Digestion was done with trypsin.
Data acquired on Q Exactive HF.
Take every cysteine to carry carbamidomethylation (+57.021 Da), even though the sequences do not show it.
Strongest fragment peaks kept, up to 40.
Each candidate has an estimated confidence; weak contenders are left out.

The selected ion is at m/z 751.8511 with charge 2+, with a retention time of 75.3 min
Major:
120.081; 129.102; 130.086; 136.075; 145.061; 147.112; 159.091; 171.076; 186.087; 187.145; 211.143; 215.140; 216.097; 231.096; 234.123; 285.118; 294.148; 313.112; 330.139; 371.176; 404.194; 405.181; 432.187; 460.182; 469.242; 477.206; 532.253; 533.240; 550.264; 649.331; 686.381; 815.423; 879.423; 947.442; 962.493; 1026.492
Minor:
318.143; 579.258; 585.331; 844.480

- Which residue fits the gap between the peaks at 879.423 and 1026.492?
  The spacing comes out at 147.069. That corresponds to phenylalanine (F), residue mass 147.068.

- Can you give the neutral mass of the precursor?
  From (m/z − 1.00728) × 2 we get 1501.688 Da.

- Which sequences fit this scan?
  * SGANFFETVQQM[+15.9949]K (confidence 99%)

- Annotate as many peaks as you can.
  120.08 immonium F
147.11 y1
962.49 y8-CH4SO
216.10 b3
145.06 b2
129.10 y1-H2O
231.10 internal ET
1026.49 y8
186.09 internal AN
294.15 y2
330.14 b4
879.42 y7
686.38 y6-CH4SO
460.18 b5-NH3
815.42 y7-CH4SO
405.18 y3-NH3
313.11 b4-NH3
404.19 y3-H2O
533.24 y4-NH3
477.21 b5
550.26 y4
130.09 y1-NH3
649.33 y5
532.25 y4-H2O
585.33 y5-CH4SO

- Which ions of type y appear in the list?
  y1, y2, y4, y5, y7 and y8.